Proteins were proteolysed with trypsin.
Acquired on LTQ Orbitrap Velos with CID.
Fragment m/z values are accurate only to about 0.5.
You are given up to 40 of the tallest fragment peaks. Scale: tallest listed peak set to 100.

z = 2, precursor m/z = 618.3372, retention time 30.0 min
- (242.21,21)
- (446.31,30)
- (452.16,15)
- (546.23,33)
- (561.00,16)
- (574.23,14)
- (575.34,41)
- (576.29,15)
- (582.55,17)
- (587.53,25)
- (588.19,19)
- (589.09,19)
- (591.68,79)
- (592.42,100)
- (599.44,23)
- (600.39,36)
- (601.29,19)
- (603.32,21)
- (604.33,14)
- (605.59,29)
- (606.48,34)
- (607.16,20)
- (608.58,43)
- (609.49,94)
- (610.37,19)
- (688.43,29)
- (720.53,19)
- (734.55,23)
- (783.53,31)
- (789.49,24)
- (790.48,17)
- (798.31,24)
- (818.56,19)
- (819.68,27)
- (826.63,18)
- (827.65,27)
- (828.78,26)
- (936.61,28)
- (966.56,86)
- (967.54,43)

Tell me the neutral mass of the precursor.
The value is 1234.660 Da, the product of (m/z − 1.00728) and 2.

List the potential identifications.
LGEFTLEGITR
Match confidence: 99%

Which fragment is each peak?
609.49 → p-H2O^2
575.34 → y(5)
446.31 → y(4)
688.43 → y(6)
936.61 → y(8)
789.49 → y(7)
790.48 → b(7)
576.29 → y(5) isotope

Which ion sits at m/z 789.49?
The ion observed at m/z 789.49 is y(7). It represents the last 7 residues (TLEGITR), charge 1+.